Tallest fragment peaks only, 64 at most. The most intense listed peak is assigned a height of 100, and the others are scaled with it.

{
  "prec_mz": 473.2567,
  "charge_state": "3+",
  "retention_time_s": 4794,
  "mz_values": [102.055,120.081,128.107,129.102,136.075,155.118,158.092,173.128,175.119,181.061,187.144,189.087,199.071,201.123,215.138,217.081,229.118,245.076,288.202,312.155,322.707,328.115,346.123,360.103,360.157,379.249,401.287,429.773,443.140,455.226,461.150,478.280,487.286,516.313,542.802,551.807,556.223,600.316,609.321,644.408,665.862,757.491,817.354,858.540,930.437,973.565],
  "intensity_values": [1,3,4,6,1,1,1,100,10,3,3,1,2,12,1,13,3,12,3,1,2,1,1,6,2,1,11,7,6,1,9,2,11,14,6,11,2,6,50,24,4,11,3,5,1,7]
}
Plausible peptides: {"SLDEDTIKDILR": "99%"}
PTMs: none | Molecular formula: C60H104N16O23 | Precursor mass error: +1.6 ppm | Matched intensity: 91% | Backbone bonds with an ion: 11 of 11 | From protein: RRM domain-containing protein (Mp_5g17900, A0AAF6BJH8) | Order taken from the database: none
Fragment matches: 102.055 Imm-E; 158.092 y(1)-NH3; 173.128 a(2); 175.119 y(1); 187.144 internal-TI-CO; 189.087 internal-DT-CO; 199.071 internal-DT-H2O; 201.123 b(2); 215.138 internal-TI; 217.081 internal-DT; 229.118 internal-LD; 245.076 internal-DE; 288.202 y(2); 322.707 y(5)^2; 328.115 internal-EDT-H2O; 346.123 internal-EDT; 360.103 internal-DED; 379.249 y(6)^2; 401.287 y(3); 429.773 y(7)^2; 461.150 internal-DEDT; 478.280 y(8)-H2O^2; 487.286 y(8)^2; 516.313 y(4); 542.802 y(9)-H2O^2; 551.807 y(9)^2; 600.316 y(10)-H2O^2; 609.321 y(10)^2; 644.408 y(5); 665.862 y(11)^2; 757.491 y(6); 858.540 y(7); 973.565 y(8)

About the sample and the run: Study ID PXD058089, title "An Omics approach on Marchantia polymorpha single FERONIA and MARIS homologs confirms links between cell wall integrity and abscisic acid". The sample derives from Marchantia polymorpha. Recorded for this sample: run type: fraction series; material: thallus with rhizoids; pooled conditions: Tak-1, Tak-2, Mpfer-1, Mpmri-1; extract: strong cation exchange fractionation; fraction: SCX fraction 7. The enzyme used for digestion was trypsin. Measured on Q Exactive Plus (HCD).